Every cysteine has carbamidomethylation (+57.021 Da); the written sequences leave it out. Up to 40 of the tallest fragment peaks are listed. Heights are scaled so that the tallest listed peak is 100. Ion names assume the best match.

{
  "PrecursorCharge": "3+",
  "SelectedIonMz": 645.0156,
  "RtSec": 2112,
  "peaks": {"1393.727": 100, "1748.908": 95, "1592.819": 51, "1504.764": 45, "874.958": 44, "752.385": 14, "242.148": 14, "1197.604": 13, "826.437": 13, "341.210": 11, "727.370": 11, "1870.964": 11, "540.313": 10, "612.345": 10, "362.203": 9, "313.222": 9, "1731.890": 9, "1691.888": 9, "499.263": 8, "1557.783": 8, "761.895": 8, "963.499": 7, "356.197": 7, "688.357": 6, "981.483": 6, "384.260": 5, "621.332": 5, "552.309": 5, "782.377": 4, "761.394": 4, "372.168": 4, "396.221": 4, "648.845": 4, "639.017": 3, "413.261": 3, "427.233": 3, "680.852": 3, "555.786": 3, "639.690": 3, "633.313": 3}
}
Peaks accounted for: 362.203 is y4, 499.263 is y5, 612.345 is y6, 727.370 is y7, 826.437 is y8, 963.499 is y9, 555.786 is y10^2, 1197.604 is y11, 648.845 is y12^2, 1393.727 is y13, 761.394 is y14^2, 1592.819 is y15, 1691.888 is y16, 1748.908 is y17, 874.958 is y17^2, 621.332 is y18^3, 242.148 is b3, 540.313 is b6, 688.357 is y13-18^2, 1504.764 is y14-17, 752.385 is y14-18^2, 1731.890 is y17-17, 639.017 is p-18^3, 372.168 is int SFH, 396.221 is int VAQP
Hits:
1) AIGVAQPVSFHVDLHGTGK (prob. 99%)
PTMs: none
Bonds covered: 15 of 18
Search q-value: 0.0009
Organism: Caulobacter vibrioides
Specificity: one end was not made by the enzyme
Order taken from the database: G16-K19

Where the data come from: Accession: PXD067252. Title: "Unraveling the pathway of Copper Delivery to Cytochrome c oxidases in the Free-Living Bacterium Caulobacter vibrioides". Sample from Caulobacter vibrioides NA1000. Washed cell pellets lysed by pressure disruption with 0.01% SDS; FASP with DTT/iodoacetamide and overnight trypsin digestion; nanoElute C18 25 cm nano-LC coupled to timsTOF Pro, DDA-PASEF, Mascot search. The enzyme used for digestion was trypsin. Data acquired on timsTOF Pro.